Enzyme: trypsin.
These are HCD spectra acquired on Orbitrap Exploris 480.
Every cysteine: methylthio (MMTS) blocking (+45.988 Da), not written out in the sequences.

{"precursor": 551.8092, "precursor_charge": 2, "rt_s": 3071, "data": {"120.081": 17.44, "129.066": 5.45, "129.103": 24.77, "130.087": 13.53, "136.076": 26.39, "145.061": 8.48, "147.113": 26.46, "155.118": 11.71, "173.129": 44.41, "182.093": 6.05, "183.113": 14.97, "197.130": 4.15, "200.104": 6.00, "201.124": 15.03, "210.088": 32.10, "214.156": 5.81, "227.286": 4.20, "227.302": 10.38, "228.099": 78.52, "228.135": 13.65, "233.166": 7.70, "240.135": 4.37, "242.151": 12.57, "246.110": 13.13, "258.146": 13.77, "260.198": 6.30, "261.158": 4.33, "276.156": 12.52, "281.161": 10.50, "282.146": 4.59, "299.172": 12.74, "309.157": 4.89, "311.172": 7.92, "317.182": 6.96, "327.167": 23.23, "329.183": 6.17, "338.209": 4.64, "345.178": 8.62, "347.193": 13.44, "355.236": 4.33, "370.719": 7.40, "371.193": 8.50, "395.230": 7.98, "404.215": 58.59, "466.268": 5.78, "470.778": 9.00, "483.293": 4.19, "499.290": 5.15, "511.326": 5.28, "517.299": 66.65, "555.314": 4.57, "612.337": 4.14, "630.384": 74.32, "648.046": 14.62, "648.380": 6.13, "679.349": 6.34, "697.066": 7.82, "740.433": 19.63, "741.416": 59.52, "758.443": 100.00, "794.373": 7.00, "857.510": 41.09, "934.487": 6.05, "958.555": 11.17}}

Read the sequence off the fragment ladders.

Precursor neutral mass is 1101.604 Da (m/z 551.8092, charge state 2+).

Reading from the C-terminal end, the y series starts at water plus a proton (19.018):
y1 147.113: +128.095 = K
y2 276.156: +129.043 = E
y3 347.193: +71.037 = A
y4 404.215: +57.022 = G
y5 517.299: +113.084 = L/I
y6 630.384: +113.085 = L/I
y7 758.443: +128.059 = Q
y8 857.510: +99.067 = V
y9 958.555: +101.045 = T
From the last y ion to the whole peptide (MH+): 144.06 = possibly G + S

Reading from the N-terminal end, the b series starts at a proton (1.007):
b2 145.061: +144.054 = possibly G + S
b3 246.110: +101.049 = T
b4 345.178: +99.068 = V

What the steps support is [144.054]TVQLLGAEK; they leave the rest open. Read L as L or I.

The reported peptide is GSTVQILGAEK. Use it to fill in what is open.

144.054 = GS (calculated 144.053)
The whole peptide comes to 1101.603 Da, against 1101.604 measured.

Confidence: almost certain, 99%
Assignments:
147.113	y1
276.156	y2
347.193	y3
404.215	y4
517.299	y5
630.384	y6
758.443	y7
857.510	y8
958.555	y9
145.061	b2
246.110	b3
345.178	b4
129.103	y1-18
130.087	y1-17
258.146	y2-18
329.183	y3-18
499.290	y5-18
740.433	y7-18
741.416	y7-17
370.719	y7-18^2+
470.778	y9-18^2+
228.099	b3-18
327.167	b4-18
317.182	a4
129.066	int. GA
173.129	int. TV-28
183.113	int. TV-18
201.124	int. TV
214.156	int. QI-28
228.135	int. VQ
242.151	int. QI
355.236	int. QIL
371.193	int. LGAE